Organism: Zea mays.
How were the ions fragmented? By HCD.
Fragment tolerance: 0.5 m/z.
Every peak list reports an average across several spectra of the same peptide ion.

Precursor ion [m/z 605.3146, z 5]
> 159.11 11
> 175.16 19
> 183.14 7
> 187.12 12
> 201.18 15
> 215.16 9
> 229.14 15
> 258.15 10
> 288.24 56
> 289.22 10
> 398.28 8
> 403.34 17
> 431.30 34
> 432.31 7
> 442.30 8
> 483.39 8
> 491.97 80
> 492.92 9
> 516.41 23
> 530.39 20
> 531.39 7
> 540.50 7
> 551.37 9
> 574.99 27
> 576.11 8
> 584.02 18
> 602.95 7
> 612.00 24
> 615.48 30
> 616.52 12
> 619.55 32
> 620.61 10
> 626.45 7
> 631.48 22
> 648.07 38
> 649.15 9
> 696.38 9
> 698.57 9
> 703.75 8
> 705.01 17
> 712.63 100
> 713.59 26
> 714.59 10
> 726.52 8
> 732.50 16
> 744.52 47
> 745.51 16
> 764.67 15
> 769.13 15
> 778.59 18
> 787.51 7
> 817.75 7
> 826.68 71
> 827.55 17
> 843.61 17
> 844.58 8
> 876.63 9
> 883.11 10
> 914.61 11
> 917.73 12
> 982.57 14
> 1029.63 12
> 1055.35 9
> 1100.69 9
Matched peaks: y1 +R at 175.16, y2 +L at 288.24, y3 +D at 403.34, y4 +L at 516.41, y5 +V at 615.48, y6 +E at 744.52, y7 +V at 843.61, y8 +A at 914.61, y9 +D at 1029.63, y10 +A at 1100.69, b8 at 982.57, b8++ at 491.97, b9++ +P at 540.50, b10++ +S at 584.02, b11++ +A at 619.55, b12++ +G at 648.07, b13++ +E at 712.63, b14++ +L at 769.13, b15++ +D at 826.68, b16++ +L at 883.11, b20++ at 1055.35, y6-H2O at 726.52, b6-H2O at 778.59, b17-H2O++ at 917.73, y5 M+1 at 616.52, y6 M+1 at 745.51, y7 M+1 at 844.58
Interpretation: RKRPEEADPSAGELDLSAADAVEVLDLR, very strong
Mods: none
Elemental formula: C127H212N38O47
Backbone bonds with an ion: 19 of 27